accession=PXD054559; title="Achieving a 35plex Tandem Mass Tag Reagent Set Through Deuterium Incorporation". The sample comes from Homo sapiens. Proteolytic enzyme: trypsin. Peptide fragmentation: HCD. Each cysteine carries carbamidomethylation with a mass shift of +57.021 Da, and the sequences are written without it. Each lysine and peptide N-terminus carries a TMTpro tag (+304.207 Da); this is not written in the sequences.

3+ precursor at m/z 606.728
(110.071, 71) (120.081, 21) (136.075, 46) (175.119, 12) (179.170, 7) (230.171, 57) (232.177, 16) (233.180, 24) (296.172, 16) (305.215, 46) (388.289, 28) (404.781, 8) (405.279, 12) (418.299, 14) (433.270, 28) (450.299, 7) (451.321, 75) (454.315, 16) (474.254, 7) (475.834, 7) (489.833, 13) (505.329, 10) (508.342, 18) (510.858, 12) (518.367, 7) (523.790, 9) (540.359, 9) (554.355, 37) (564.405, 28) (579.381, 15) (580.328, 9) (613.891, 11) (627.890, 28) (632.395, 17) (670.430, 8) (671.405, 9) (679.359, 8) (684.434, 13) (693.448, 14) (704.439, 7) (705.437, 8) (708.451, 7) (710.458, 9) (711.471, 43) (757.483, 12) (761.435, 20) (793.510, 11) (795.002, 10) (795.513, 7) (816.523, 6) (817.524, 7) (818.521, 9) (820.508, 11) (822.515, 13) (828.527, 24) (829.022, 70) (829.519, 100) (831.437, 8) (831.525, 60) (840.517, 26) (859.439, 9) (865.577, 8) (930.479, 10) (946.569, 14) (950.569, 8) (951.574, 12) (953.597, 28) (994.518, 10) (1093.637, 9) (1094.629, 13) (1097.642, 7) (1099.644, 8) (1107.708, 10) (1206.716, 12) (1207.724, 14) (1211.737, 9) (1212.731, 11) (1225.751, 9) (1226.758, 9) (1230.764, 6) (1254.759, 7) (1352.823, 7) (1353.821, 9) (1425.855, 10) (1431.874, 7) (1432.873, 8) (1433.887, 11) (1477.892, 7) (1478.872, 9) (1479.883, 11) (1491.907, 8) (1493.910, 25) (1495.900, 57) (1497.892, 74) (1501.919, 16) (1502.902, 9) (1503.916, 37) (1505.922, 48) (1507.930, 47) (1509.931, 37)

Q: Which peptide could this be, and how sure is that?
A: QKLEFLK 99%

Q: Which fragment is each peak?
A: 451.321 [y_1], 305.215 [whole tag], 711.471 [y_3], 554.355 [b_4²⁺], 564.405 [y_2], 627.890 [b_5²⁺], 433.270 [b_1], 953.597 [y_5], 840.517 [y_4], 120.081 [immonium F], 693.448 [y_6²⁺], 822.515 [y_4-H2O], 489.833 [b_3²⁺], 684.434 [b_6²⁺], 405.279 [a_1], 1107.708 [b_4], 865.577 [b_2], 1254.759 [b_5]

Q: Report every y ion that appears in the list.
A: y1, y2, y3, y4, y5 and y6.

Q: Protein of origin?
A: Transmembrane 9 superfamily member 2 (TM9SF2, Q99805), residues 137 to 143.